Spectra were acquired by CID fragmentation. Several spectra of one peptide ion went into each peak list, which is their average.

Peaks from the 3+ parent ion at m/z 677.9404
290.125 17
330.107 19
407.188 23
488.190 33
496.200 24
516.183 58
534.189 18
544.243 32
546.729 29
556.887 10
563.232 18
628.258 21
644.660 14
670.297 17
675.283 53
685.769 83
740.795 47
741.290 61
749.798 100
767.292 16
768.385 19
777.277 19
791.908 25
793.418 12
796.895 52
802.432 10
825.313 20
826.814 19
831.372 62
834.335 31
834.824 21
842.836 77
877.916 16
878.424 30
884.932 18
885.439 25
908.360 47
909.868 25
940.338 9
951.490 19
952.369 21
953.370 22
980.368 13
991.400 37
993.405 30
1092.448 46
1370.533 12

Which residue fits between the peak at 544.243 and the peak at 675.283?
The residue mass of methionine (M) is 131.040, which matches the gap of 131.040.

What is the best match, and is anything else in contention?
ESMWQDYTC[+57.0215]GVMHMEK
Confidence in the match: 0.99

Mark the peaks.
{"407.188": "y3", "544.243": "y4", "675.283": "y5", "831.372": "y7", "991.400": "y8", "496.200": "y8^2+", "1092.448": "y9", "546.729": "y9^2+", "628.258": "y10^2+", "1370.533": "y11", "685.769": "y11^2+", "749.798": "y12^2+", "842.836": "y13^2+", "908.360": "y14^2+", "534.189": "b4", "777.277": "b6", "940.338": "b7", "740.795": "y12-H2O^2+", "741.290": "y12-NH3^2+", "834.335": "y13-NH3^2+", "330.107": "b3-H2O", "516.183": "b4-H2O", "834.824": "y13-NH3^2+ 13C"}